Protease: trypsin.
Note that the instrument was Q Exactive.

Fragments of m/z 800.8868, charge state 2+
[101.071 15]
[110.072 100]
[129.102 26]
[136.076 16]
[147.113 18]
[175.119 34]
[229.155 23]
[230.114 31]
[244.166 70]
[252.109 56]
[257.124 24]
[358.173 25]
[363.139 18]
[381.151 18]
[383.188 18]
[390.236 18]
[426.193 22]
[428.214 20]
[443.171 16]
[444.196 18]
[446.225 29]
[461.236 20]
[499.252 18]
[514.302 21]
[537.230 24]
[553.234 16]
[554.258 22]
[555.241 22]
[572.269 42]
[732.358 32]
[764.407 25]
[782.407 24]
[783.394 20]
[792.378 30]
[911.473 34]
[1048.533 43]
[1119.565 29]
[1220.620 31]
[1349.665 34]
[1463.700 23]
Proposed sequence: HNETAHFQQFVSR
Estimated probability: 0.99
Not ruled out: nothing close
Chemical formula: C70H101N23O21
Mass error: +3.0 ppm
Explained intensity: 50%
Bonds covered: 8 of 12
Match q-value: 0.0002
Measured neutral mass: 1599.759 Da
Order not shown by the fragments: Q8-S12
Peaks accounted for: 110.072: immonium H, 252.109: b2, 1048.533: y8, 911.473: y7, 1349.665: y11, 175.119: y1, 732.358: y12++, 1220.620: y10, 792.378: prec-NH3++, 1119.565: y9, 764.407: y6, 257.124: int. QQ, 1463.700: y12, 363.139: b3-H2O, 381.151: b3, 553.234: b5, 101.071: immonium Q